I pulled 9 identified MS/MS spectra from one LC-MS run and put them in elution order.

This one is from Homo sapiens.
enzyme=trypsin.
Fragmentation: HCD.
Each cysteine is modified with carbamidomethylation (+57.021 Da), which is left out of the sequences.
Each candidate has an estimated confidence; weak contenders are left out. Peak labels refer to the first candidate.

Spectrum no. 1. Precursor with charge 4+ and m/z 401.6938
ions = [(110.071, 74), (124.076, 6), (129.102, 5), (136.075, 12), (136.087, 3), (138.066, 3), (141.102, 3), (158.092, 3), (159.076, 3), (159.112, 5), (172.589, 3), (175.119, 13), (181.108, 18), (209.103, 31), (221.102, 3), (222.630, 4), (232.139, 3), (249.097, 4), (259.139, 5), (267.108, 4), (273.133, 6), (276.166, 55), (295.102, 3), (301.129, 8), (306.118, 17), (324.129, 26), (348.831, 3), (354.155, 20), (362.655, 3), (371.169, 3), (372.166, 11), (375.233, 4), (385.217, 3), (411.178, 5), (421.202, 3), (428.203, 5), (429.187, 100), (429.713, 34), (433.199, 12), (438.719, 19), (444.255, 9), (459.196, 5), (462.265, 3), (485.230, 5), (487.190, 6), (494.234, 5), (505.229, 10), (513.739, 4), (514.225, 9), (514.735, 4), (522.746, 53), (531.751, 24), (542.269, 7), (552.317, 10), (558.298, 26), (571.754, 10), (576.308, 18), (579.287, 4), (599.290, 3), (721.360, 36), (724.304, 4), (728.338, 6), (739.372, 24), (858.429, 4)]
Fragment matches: y_1 = 175.12, y_2 = 276.17, y_3 = 375.23, y_4 = 462.27, y_5 = 576.31, y_6 = 739.37, y_7++ = 438.72, y_9++ = 531.75, b_2 = 209.10, b_3 = 372.17, b_4 = 429.19, b_5 = 542.27, b_6 = 599.29, b_7 = 728.34, b_8++ = 433.20, b_9++ = 514.74, b_10++ = 571.75, y_1-NH3 = 158.09, y_2-NH3 = 259.14, y_4-H2O = 444.26, y_4-H2O++ = 222.63, y_5-H2O = 558.30, y_6-H2O = 721.36, y_7-H2O++ = 429.71, y_8-H2O++ = 494.23, y_9-H2O++ = 522.75, y_10-H2O++ = 579.29, b_3-H2O = 354.16, b_4-H2O = 411.18, a_2 = 181.11, internal EH-H2O = 249.10, internal EH = 267.11, internal HY-CO = 273.13, internal HY = 301.13, internal GEH-H2O = 306.12, internal GEH = 324.13, internal GEHY = 487.19, Imm-H = 110.07, Imm-Y = 136.08
Likeliest peptide: HAYGLGEHYNSVTR
Confidence: high
Modified residues: none; Explained intensity: 87%; Taxon: Homo sapiens; Measured neutral mass: 1602.746 Da

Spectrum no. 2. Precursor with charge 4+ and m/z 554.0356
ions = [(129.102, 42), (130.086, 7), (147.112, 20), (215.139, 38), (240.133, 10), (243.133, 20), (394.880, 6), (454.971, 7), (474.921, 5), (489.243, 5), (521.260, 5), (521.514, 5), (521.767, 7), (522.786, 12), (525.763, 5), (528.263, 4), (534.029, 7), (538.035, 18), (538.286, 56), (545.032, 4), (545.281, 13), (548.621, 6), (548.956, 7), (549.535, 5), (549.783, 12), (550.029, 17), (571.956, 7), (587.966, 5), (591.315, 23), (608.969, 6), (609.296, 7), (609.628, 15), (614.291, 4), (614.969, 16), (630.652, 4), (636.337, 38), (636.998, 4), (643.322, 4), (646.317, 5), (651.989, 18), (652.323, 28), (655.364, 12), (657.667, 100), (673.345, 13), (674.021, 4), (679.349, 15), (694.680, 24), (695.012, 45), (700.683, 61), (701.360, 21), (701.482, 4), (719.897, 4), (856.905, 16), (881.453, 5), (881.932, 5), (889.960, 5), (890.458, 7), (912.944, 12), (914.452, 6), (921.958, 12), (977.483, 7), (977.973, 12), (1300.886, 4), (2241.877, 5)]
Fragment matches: y_1 = 147.11, y_8++ = 522.79, y_9++ = 591.32, y_10++ = 655.36, y_13+++ = 571.96, y_14++ = 921.96, y_14+++ = 614.97, y_15+++ = 657.67, y_16+++ = 700.68, y_16++++ = 525.76, b_2 = 243.13, b_14+++ = 609.30, y_1-H2O = 129.10, y_1-NH3 = 130.09, y_14-H2O++ = 912.94, a_2 = 215.14, precursor-CH4SO++++ = 538.04, precursor-H2O++++ = 549.54, precursor-NH3++++ = 549.78, precursor-NH3++++ isotope = 550.03, b_14+++ isotope = 609.63
Likeliest peptide: LEKEM[+15.9949]EQKHREELEQLK
Confidence: high
Modified residues: oxidation on M5; Explained intensity: 50%; Taxon: Homo sapiens; Measured neutral mass: 2212.113 Da

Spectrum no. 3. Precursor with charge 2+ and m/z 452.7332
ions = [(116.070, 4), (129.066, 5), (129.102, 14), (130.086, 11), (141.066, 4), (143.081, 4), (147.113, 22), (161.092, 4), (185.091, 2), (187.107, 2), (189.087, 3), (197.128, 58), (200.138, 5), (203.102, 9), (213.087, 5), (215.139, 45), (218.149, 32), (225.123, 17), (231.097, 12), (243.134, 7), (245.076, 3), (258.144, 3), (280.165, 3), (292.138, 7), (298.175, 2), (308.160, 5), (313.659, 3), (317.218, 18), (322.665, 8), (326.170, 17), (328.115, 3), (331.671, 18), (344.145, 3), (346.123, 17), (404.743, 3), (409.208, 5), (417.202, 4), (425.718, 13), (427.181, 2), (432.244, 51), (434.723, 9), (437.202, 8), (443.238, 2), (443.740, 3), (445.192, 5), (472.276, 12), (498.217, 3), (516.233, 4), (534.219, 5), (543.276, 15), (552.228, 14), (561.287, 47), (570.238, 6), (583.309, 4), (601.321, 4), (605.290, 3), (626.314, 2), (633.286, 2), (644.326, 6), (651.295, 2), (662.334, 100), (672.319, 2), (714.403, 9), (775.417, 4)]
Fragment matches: y_1 = 147.11, y_2 = 218.15, y_3 = 317.22, y_4 = 432.24, y_5 = 561.29, y_6 = 662.33, y_6++ = 331.67, y_7 = 775.42, b_2 = 243.13, y_1-H2O = 129.10, y_1-NH3 = 130.09, y_2-H2O = 200.14, y_5-H2O = 543.28, y_6-H2O = 644.33, y_6-H2O++ = 322.67, b_2-H2O = 225.12, b_3-H2O = 326.17, b_5-H2O = 570.24, a_2 = 215.14, internal TE-CO = 203.10, internal TE-H2O = 213.09, internal TE = 231.10, internal ED = 245.08, internal TED-H2O = 328.12, internal EDV = 344.15, internal TED = 346.12, internal TEDV = 445.19
Likeliest peptide: Q[+0.9840]LTEDVAK
Confidence: high
Modified residues: deamidation on Q1; Explained intensity: 69%; Taxon: Homo sapiens; Measured neutral mass: 903.452 Da

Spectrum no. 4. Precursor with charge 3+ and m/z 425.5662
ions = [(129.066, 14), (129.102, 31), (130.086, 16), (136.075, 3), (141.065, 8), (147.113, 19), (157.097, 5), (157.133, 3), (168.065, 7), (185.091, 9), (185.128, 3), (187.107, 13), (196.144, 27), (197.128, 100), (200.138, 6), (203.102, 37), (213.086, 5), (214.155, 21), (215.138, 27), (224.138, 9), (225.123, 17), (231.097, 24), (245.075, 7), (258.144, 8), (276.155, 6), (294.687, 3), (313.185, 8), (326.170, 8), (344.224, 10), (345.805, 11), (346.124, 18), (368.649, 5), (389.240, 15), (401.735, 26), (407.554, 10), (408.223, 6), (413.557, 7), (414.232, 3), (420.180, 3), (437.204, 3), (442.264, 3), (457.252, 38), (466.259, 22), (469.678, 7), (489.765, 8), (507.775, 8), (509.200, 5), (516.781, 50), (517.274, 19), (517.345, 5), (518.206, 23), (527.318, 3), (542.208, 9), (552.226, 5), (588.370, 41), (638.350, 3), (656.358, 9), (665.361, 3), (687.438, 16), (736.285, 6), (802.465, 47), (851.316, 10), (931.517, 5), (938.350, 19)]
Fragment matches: y_1 = 147.11, y_2 = 276.16, y_3 = 389.24, y_5 = 588.37, y_5++ = 294.69, y_6 = 687.44, y_6++ = 344.22, y_7 = 802.47, y_7++ = 401.74, y_8++ = 466.26, y_9++ = 516.78, y_1-H2O = 129.10, y_1-NH3 = 130.09, y_2-H2O = 258.14, y_8-H2O++ = 457.25, y_9-H2O++ = 507.78, b_2-H2O = 225.12, b_3-H2O = 326.17, a_2 = 215.14, internal AK = 200.14, internal TE-CO = 203.10, internal TE-H2O = 213.09, internal TE = 231.10, internal ED = 245.08, internal TED = 346.12, internal DVAK = 414.23, internal AKLE = 442.26
Likeliest peptide: Q[+0.9840]LTEDVAKLEK
Confidence: fairly high
Modified residues: deamidation on Q1; Explained intensity: 55%; Taxon: Homo sapiens; Measured neutral mass: 1273.677 Da

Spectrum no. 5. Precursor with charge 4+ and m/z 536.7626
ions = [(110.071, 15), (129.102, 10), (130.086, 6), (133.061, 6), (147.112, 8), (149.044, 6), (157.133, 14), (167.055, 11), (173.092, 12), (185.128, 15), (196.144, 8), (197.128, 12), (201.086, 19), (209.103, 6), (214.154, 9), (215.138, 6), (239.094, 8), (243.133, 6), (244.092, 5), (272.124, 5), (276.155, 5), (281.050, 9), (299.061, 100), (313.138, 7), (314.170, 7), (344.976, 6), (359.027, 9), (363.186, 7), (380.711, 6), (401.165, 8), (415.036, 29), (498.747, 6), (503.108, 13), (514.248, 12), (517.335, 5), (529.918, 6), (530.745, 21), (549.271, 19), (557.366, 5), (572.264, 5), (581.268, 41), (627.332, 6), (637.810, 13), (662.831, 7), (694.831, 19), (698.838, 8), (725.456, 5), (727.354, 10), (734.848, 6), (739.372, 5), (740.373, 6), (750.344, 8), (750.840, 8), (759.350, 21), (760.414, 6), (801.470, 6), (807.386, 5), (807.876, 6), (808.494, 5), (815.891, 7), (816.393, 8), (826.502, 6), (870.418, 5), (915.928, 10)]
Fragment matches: y_1 = 147.11, y_2 = 276.16, y_3 = 363.19, y_9++ = 530.75, y_10++ = 581.27, y_11++ = 637.81, y_12++ = 694.83, y_13++ = 759.35, y_14++ = 815.89, y_16++ = 915.93, b_2 = 185.13, b_3 = 314.17, b_5 = 514.25, b_6 = 627.33, b_8 = 870.42, y_1-H2O = 129.10, y_1-NH3 = 130.09, y_3-H2O++ = 173.09, y_9-CH4SO++ = 498.75, y_10-CH4SO++ = 549.27, y_10-H2O++ = 572.26, y_12-CH4SO++ = 662.83, y_13-CH4SO++ = 727.35, y_13-H2O++ = 750.34, y_13-NH3++ = 750.84, y_14-NH3++ = 807.39, a_2 = 157.13, internal AEA = 272.12, internal AEAE = 401.17, Imm-H = 110.07, y_14++ isotope = 816.39
Likeliest peptide: IAEAEIENLTGARHM[+15.9949]ESEK
Confidence: high
Modified residues: oxidation on M15; Explained intensity: 49%; Taxon: Homo sapiens; Measured neutral mass: 2143.021 Da

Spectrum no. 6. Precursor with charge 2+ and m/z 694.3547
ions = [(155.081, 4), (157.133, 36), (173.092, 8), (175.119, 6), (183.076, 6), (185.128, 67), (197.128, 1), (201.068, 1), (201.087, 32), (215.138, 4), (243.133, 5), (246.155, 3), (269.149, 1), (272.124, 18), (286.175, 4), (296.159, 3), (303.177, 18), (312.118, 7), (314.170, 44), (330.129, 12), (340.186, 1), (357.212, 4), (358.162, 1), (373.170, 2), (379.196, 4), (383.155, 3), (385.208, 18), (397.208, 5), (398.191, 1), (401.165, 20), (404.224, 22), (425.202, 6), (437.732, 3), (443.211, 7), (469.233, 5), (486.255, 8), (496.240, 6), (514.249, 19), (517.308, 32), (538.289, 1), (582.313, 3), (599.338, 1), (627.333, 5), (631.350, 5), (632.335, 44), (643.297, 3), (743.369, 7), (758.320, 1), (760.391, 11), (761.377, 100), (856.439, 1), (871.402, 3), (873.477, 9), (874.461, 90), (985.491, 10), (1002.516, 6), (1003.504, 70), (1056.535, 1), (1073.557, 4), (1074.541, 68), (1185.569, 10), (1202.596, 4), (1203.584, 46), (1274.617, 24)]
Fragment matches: y_1 = 175.12, y_2 = 246.16, y_3 = 303.18, y_4 = 404.22, y_5 = 517.31, y_6 = 632.34, y_7 = 761.38, y_8 = 874.46, y_8++ = 437.73, y_9 = 1003.50, y_10 = 1074.54, y_11 = 1203.58, y_12 = 1274.62, b_2 = 185.13, b_3 = 314.17, b_4 = 385.21, b_5 = 514.25, b_6 = 627.33, b_8 = 871.40, y_7-H2O = 743.37, y_9-H2O = 985.49, y_10-H2O = 1056.54, y_11-H2O = 1185.57, b_3-H2O = 296.16, b_5-H2O = 496.24, a_2 = 157.13, a_3 = 286.18, a_4 = 357.21, a_5 = 486.26, a_6 = 599.34, internal AE-CO = 173.09, internal AE-H2O = 183.08, internal LT-H2O = 197.13, internal AE = 201.09, internal LT = 215.14, internal EI = 243.13, internal AEA = 272.12, internal EAE-H2O = 312.12, internal EAE = 330.13, internal IEN[+0.9840] = 358.16, internal AEAE = 401.17, internal EAEI = 443.21
Likeliest peptide: IAEAEIEN[+0.9840]LTGAR
Confidence: high
Modified residues: deamidation on N8; Explained intensity: 92%; Taxon: Homo sapiens; Measured neutral mass: 1386.695 Da

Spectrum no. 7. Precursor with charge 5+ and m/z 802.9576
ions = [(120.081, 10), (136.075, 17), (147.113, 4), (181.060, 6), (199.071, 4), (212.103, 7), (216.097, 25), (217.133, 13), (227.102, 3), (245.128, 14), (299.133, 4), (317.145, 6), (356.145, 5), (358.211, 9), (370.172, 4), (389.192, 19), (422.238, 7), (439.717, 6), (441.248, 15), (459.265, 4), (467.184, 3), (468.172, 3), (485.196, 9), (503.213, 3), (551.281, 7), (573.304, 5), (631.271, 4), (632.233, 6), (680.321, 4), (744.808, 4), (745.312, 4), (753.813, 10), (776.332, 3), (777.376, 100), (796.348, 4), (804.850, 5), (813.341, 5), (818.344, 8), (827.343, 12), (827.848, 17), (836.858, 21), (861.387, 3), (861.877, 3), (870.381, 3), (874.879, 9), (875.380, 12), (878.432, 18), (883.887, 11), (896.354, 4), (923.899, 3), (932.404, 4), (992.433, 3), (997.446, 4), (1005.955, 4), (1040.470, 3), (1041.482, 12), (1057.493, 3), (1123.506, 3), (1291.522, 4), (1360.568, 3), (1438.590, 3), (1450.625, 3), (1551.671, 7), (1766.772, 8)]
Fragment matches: y_1 = 147.11, y_3 = 422.24, y_4 = 551.28, y_5 = 680.32, y_6 = 777.38, y_6++ = 389.19, y_7 = 878.43, y_7++ = 439.72, y_8 = 1041.48, y_11 = 1360.57, y_14++ = 836.86, b_2 = 216.10, b_3 = 317.15, b_13++ = 753.81, b_14++ = 827.34, b_15 = 1766.77, b_15++ = 883.89, b_16++ = 932.40, b_17++ = 1005.96, y_7-NH3 = 861.39, y_14-H2O++ = 827.85, y_17-NH3++ = 992.43, b_2-NH3 = 199.07, b_3-H2O = 299.13, b_4-H2O = 370.17, b_13-H2O++ = 744.81, b_14-H2O++ = 818.34, b_15-H2O++ = 874.88, b_15-NH3++ = 875.38, b_16-NH3++ = 923.90, internal NP = 212.10, internal PF-CO = 217.13, internal PE = 227.10, internal PF = 245.13, internal PEE = 356.15, internal FLP = 358.21, internal PNTGD = 485.20, internal PEEF = 503.21, internal PFLTN = 573.30, internal PEEFQ = 631.27, internal PNTGDM[+15.9949] = 632.23, Imm-F = 120.08, Imm-Y = 136.08, b_13-H2O++ isotope = 745.31
Likeliest peptide: SQTAEYMQSHVEDFLPFLTNPNTGDM[+15.9949]YTPEEFQK
Confidence: fairly high
Modified residues: oxidation on M26; Explained intensity: 84%; Taxon: Homo sapiens; Measured neutral mass: 4009.752 Da

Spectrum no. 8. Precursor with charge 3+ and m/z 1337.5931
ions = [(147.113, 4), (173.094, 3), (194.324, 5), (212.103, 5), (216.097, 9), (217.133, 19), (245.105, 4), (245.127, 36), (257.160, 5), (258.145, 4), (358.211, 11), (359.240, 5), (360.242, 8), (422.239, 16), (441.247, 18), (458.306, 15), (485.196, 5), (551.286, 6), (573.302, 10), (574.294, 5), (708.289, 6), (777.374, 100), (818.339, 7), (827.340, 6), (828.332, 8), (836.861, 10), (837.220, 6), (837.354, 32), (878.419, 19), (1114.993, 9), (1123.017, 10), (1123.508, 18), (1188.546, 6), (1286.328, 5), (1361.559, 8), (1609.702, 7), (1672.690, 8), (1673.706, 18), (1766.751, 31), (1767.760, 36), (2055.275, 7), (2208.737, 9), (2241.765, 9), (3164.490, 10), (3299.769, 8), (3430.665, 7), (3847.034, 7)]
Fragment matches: y_1 = 147.11, y_3 = 422.24, y_4 = 551.29, y_6 = 777.37, y_7 = 878.42, y_9 = 1188.55, y_14 = 1672.69, y_14++ = 836.86, y_19++ = 1123.02, b_2 = 216.10, b_14++ = 827.34, b_15 = 1766.75, y_2-H2O = 257.16, y_2-NH3 = 258.15, y_14-NH3++ = 828.33, b_14-H2O++ = 818.34, internal TA = 173.09, internal NP = 212.10, internal PF-CO = 217.13, internal PF = 245.13, internal FLP = 358.21, internal PNTGD = 485.20, internal PFLTN = 573.30, b_15 isotope = 1767.76
Likeliest peptide: SQTAEYMQSHVEDFLPFLTNPNTGDM[+15.9949]YTPEEFQK
Confidence: fairly high
Modified residues: oxidation on M26; Explained intensity: 62%; Taxon: Homo sapiens; Measured neutral mass: 4009.757 Da

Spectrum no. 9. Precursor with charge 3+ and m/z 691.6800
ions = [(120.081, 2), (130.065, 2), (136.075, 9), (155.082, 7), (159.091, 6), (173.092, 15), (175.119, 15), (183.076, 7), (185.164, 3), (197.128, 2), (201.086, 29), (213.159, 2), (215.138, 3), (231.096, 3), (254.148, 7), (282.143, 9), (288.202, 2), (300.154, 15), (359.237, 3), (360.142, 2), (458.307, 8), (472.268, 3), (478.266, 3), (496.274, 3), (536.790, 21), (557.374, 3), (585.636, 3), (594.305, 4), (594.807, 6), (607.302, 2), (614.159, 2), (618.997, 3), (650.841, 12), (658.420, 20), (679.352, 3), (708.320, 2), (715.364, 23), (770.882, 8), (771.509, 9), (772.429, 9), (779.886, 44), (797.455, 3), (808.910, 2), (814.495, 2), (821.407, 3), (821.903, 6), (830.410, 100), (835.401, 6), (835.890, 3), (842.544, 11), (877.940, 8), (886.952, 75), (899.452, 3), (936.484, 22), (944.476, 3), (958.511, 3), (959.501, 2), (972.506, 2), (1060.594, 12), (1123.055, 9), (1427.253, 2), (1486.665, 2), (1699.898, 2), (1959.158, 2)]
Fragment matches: y_1 = 175.12, y_7++ = 472.27, y_8++ = 536.79, y_9++ = 594.31, y_10++ = 650.84, y_11++ = 715.36, y_12++ = 779.89, y_13++ = 830.41, y_14++ = 886.95, y_15++ = 936.48, b_2 = 201.09, b_3 = 300.15, y_6-NH3 = 797.46, y_12-H2O++ = 770.88, y_13-H2O++ = 821.41, y_13-NH3++ = 821.90, y_14-H2O++ = 877.94, b_2-H2O = 183.08, b_3-H2O = 282.14, b_5-H2O = 496.27, a_2 = 173.09, internal VL-CO = 185.16, internal LT-H2O = 197.13, internal VL = 213.16, internal LT = 215.14, internal TE = 231.10, internal TEE = 360.14, y_9++ isotope = 594.81
Likeliest peptide: EAVLTEELDEEEQLLRR at M+1
Confidence: fairly high
Modified residues: none; Explained intensity: 72%; Taxon: Homo sapiens; Measured neutral mass: 2072.018 Da (M+1 peak)